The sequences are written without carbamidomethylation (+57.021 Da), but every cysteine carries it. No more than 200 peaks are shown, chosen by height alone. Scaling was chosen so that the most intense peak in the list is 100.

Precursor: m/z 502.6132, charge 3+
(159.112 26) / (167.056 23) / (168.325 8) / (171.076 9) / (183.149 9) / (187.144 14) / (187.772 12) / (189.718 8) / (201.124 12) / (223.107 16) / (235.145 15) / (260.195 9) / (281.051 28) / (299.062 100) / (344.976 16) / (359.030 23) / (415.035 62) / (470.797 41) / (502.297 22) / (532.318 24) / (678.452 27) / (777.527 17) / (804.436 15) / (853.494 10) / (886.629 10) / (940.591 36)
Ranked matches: {"ESYSVYVYK[Dimethyl]VLK": "outside chance, 35%"}
Marked peaks: 260.195 y2, 678.452 y5, 777.527 y6, 940.591 y7, 470.797 y7++

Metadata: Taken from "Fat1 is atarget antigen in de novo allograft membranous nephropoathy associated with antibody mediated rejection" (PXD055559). Species of origin: Homo sapiens. The sample: material: kidney allograft glomeruli (laser-microdissected, FFPE). Protease used: trypsin. Measured on Q Exactive.